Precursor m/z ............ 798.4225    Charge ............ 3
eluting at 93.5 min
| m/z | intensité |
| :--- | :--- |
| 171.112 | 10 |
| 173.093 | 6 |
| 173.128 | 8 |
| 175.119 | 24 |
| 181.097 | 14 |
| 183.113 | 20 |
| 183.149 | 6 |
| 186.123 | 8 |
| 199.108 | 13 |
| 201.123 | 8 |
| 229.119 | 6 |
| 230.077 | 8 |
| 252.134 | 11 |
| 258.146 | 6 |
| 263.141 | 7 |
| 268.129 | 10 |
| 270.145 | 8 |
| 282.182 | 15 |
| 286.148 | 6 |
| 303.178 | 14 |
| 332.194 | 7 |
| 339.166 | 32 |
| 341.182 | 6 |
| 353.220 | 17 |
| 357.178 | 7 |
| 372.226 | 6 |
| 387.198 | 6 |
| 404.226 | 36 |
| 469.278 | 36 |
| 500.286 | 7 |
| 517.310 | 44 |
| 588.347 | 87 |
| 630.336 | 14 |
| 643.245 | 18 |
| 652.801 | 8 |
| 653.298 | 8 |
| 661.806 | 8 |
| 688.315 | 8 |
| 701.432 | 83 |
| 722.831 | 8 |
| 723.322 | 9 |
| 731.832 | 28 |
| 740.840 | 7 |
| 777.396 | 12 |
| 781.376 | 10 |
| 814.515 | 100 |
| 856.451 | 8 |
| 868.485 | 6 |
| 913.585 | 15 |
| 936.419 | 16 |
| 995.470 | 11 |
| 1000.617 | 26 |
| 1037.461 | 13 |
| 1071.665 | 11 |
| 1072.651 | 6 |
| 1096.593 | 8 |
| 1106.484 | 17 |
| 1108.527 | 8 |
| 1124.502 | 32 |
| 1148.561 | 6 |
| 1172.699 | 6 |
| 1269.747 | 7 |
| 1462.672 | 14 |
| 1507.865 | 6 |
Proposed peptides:
  NDFEHPPVTSPTASVLLALTQR, probability 99%
Molecular formula: C106H169N29O34
Precursor mass error: +2.9 ppm
Intensity explained: 74%
Annotated peaks:
175.119: y1
303.178: y2
404.226: y3
517.310: y4
588.347: y5
701.432: y6
814.515: y7
913.585: y8
1000.617: y9
1172.699: y11
1269.747: y12
230.077: b2
643.245: b5
936.419: b8
1037.461: b9
1124.502: b10
661.806: b12++
740.840: b14++
387.198: y3-NH3
500.286: y4-NH3
1106.484: b10-H2O
652.801: b12-H2O++
653.298: b12-NH3++
688.315: b13-H2O++
1462.672: b14-H2O
731.832: b14-H2O++
781.376: b15-H2O++
171.112: int PT-CO
173.093: int TA
173.128: int VT-CO
181.097: int PT-H2O
183.113: int VT-H2O
199.108: int PT
201.123: int VT
252.134: int PTA-H2O
258.146: int ASV
270.145: int PTA
357.178: int SPTA

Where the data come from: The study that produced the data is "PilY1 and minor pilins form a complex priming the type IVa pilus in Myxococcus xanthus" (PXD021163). Material from Myxococcus xanthus DK 1622 was analysed. The sample: strain: DK1622 derivative. Proteolysis: trypsin. What were the spectra measured on? Q Exactive.